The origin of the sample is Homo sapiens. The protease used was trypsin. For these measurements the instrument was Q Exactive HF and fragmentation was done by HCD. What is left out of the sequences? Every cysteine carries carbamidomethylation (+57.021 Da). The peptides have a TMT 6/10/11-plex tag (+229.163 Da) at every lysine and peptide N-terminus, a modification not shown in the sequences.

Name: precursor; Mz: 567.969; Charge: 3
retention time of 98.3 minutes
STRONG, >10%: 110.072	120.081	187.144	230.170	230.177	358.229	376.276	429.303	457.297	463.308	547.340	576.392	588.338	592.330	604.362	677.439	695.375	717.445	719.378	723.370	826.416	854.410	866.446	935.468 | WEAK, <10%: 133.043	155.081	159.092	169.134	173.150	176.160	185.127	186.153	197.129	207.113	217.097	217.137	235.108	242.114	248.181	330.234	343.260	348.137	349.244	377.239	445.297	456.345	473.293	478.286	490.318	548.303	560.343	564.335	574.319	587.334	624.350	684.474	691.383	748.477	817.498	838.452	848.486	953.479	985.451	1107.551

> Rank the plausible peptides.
{"FTNMMMIGGNK": 0.99}

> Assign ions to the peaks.
120.08 -> imm F; 230.17 -> tag ion; 349.24 -> a1; 376.28 -> y1; 377.24 -> b1; 473.29 -> y2-NH3; 478.29 -> b2; 490.32 -> y2; 547.34 -> y3; 564.34 -> a3; 574.32 -> b3-H2O; 587.33 -> y4-NH3; 592.33 -> b3; 604.36 -> y4; 695.38 -> a4; 717.45 -> y5; 723.37 -> b4; 826.42 -> a5; 848.49 -> y6; 854.41 -> b5; 985.45 -> b6

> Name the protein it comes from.
Small ribosomal subunit protein uS7m (MRPS7, Q9Y2R9), residues 94 to 104.